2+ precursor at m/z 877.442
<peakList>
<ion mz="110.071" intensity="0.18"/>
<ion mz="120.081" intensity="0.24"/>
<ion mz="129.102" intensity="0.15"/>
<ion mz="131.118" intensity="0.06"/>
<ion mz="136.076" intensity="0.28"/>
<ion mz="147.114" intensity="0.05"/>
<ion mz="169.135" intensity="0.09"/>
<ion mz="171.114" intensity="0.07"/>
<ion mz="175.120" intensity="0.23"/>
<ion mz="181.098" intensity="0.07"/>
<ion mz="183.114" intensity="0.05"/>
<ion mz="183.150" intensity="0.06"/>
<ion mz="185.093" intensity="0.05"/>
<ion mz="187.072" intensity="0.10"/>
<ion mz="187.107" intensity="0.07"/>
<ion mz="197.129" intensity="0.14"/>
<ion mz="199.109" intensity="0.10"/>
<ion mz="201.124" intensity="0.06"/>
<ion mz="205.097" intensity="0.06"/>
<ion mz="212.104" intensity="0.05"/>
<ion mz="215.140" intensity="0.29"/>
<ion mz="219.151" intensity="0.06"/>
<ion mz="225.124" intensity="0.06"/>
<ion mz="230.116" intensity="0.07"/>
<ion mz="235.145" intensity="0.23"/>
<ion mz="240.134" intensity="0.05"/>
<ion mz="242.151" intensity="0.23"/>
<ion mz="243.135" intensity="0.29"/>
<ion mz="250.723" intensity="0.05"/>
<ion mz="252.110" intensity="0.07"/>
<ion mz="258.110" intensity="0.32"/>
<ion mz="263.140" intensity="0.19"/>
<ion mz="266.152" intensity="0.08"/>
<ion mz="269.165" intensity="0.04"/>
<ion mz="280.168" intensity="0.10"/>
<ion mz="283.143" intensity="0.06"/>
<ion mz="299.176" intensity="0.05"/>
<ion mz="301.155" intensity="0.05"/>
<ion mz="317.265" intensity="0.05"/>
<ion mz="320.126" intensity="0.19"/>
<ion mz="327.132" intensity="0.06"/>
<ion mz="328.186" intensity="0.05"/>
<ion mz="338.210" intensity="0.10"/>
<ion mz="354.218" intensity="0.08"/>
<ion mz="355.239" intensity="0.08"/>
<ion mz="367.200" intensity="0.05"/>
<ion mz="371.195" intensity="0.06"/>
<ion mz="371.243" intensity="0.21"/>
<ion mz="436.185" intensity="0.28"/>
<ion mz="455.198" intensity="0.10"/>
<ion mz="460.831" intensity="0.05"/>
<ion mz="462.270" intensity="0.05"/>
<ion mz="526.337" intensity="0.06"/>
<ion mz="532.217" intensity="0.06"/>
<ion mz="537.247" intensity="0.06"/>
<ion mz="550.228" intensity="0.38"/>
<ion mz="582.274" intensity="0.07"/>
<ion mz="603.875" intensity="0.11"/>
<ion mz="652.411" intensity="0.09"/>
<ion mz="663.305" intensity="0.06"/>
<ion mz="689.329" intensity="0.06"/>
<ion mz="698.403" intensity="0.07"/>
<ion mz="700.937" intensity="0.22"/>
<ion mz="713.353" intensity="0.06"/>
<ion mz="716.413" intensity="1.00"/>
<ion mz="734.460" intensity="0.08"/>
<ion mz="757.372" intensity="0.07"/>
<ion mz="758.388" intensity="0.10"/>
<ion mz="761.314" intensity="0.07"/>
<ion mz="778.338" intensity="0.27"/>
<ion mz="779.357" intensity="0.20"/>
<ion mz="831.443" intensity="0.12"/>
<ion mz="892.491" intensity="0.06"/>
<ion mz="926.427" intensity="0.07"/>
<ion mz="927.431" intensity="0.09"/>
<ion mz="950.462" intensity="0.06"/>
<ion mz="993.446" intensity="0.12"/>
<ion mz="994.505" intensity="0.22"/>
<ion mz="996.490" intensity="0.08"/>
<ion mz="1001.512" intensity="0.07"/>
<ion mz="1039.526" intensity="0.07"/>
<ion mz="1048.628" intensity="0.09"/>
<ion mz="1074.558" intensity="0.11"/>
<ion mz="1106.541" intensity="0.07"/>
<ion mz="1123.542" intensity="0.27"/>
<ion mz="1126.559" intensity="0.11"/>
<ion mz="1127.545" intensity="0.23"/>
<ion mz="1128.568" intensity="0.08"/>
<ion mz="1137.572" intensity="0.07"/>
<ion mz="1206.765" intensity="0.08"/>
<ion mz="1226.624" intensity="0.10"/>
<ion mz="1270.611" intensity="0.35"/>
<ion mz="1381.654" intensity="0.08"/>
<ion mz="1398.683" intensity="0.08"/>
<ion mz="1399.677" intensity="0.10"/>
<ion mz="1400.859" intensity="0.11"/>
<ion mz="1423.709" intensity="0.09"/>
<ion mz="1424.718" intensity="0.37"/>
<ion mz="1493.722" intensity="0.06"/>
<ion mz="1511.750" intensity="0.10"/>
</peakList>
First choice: EILQFEYDPTFPVR
Confidence: near certain, 99%
Share of listed intensity explained: 35%
Bond coverage: 9 of 13
Measured neutral mass: 1752.869 Da
Identified fragments: 716.41 = y6, 1270.61 = y10, 215.14 = a2, 243.14 = b2, 136.08 = immonium Y, 1123.54 = y9, 120.08 = immonium F, 175.12 = y1, 994.51 = y8, 371.24 = y3, 831.44 = y7, 1399.68 = y11 13C, 1511.75 = y12, 338.21 = b3-H2O, 355.24 = ILQ internal, 1398.68 = y11, 1381.65 = y11-NH3, 354.22 = y3-NH3, 1106.54 = y9-NH3, 698.40 = y6-H2O, 225.12 = b2-H2O

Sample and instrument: The analysed material came from Drosophila melanogaster. The study asks how the ER protein Gore-tex/Osiris23 (Gox) drives nanopore formation in Drosophila olfactory hair cuticle through ER-phagy and endocytosis. Affinity purification mass spectrometry of tagged Gox expressed in S2 cells was used to find interacting proteins, and a PTM analysis mapped Gox ubiquitination sites. The sample: strain: Schneider 2 (S2) cells; material: cultured cells; medium: Sf-900II serum-free medium. Digested with trypsin.